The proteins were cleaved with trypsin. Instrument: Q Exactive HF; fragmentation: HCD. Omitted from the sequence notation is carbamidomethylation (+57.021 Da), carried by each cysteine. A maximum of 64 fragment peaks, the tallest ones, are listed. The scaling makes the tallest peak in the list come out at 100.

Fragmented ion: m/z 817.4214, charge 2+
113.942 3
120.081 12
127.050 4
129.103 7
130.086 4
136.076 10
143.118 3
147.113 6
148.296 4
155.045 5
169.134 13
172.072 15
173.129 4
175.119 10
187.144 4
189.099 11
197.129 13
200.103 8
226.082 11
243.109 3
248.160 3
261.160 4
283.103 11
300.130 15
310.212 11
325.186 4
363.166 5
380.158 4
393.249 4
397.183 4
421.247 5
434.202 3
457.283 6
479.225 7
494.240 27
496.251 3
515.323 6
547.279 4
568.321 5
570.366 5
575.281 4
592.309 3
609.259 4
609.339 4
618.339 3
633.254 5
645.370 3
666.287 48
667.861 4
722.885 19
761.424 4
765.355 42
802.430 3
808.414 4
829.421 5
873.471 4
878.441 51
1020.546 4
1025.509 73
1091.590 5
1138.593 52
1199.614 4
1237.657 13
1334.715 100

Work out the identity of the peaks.
y1 175.119
y4 494.240
y6 666.287
y7 765.355
y8 878.441
y9 1025.509
y10 1138.593
y11 1237.657
y12 1334.715
y12²⁺ 667.861
b2 172.072
b3 300.130
b4 397.183
b5 496.251
b6 609.339
y13-H2O²⁺ 722.885
b2-NH3 155.045
b3-NH3 283.103
b4-NH3 380.158
b5-NH3 479.225
b6-NH3 592.309
p-H2O²⁺ 808.414
int. PV-CO 169.134
int. PV 197.129
int. NQ 243.109
int. LF 261.160
int. PVL 310.212
int. QPV 325.186
int. PVLF 457.283
int. PVLFL 570.366
immonium F 120.081

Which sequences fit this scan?
GNQPVLFLVGN[Deamidated]STMR
Reliability: secure